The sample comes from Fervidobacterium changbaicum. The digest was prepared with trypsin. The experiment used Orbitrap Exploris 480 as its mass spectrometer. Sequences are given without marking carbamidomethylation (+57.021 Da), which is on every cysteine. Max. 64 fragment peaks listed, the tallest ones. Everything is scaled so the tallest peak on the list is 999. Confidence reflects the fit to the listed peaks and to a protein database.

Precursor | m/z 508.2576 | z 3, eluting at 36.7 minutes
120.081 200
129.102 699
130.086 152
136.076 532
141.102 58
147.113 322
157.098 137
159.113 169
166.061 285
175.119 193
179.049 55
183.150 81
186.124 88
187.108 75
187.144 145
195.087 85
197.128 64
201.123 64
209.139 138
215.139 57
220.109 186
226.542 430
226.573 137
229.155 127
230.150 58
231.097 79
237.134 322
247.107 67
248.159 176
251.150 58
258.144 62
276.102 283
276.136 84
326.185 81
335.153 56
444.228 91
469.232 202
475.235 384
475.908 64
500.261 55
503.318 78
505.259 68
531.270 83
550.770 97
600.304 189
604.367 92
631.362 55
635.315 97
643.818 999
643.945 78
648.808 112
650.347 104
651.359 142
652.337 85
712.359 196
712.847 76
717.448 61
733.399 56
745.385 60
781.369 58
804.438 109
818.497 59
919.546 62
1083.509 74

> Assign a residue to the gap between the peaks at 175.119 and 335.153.
A difference of 160.034 is observed; it matches cysteine (C) with carbamidomethylation, residue mass 160.031.

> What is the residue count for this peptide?
Residue count: 12.

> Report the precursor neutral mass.
With 1.00728 as the proton mass, (m/z − 1.00728) × 3 = 1521.751 Da.

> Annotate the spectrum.
y1: 175.119
y2: 335.153
y4: 505.259
y6: 781.369
y7(2+): 469.232
y8(2+): 550.770
y9(2+): 600.304
y10(2+): 643.818
y11(2+): 712.359
y11(3+): 475.235
b2: 237.134
y8-17: 1083.509
y10-17(2+): 635.315
a2: 209.139
imm. F: 120.081
imm. Y: 136.076

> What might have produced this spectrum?
VHSVYREFGICR
Est. probability: 99%